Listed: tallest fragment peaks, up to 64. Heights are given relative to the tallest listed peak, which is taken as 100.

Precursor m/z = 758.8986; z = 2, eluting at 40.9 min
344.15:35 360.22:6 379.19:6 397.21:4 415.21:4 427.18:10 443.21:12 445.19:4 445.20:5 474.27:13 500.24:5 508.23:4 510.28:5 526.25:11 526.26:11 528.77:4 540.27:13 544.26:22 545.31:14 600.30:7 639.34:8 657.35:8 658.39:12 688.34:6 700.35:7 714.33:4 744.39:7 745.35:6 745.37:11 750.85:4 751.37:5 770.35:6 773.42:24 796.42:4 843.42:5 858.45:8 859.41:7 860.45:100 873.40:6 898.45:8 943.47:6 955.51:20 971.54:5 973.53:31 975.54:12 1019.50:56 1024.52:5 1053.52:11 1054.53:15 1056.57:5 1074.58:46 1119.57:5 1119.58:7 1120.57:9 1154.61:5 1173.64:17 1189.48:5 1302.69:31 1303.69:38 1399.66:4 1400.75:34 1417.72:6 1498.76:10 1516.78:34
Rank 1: VDEVTISDIANVNK
Conf.: secure, 99%
Monoisotopic mass: 1515.7781 Da; Backbone bonds with an ion: 11 of 13; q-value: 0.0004; Measured neutral mass: 1515.783 Da; Specificity: one end was not made by the enzyme; Order not fixed by the main ion series: V12-K14
Explained peaks:
344.15 35 b3
360.22 6 y3
379.19 6 none
397.21 4 none
415.21 4 none
427.18 10 none
443.21 12 b4
445.19 4 internal DEVT
445.20 5 none
474.27 13 y4
500.24 5 none
508.23 4 none
510.28 5 none
526.25 11 b5-H2O
526.26 11 none
528.77 4 none
540.27 13 none
544.26 22 b5
545.31 14 y5
600.30 7 none
639.34 8 b6-H2O
657.35 8 b6
658.39 12 y6
688.34 6 none
700.35 7 y13-H2O++
714.33 4 none
744.39 7 none
745.35 6 none
745.37 11 none
750.85 4 none
751.37 5 none
770.35 6 none
773.42 24 y7
796.42 4 none
843.42 5 y8-NH3
858.45 8 none
859.41 7 b8
860.45 100 y8
873.40 6 none
898.45 8 none
943.47 6 none
955.51 20 none
971.54 5 none
973.53 31 y9
975.54 12 none
1019.50 56 none
1024.52 5 none
1053.52 11 none
1054.53 15 none
1056.57 5 y10-H2O
1074.58 46 y10
1119.57 5 none
1119.58 7 none
1120.57 9 none
1154.61 5 none
1173.64 17 y11
1189.48 5 none
1302.69 31 y12
1303.69 38 y12 iso1
1399.66 4 none
1400.75 34 none
1417.72 6 y13
1498.76 10 none
1516.78 34 precursor

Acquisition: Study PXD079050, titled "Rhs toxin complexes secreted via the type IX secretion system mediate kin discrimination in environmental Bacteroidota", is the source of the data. In terms of species, the sample is from Chryseobacterium nematophagum. Conditions of this sample: material: culture supernatant (secreted proteins); genotype: wild type; time: overnight culture; extract: TCA precipitation. The digest was prepared with trypsin. Spectrometer: timsTOF HT.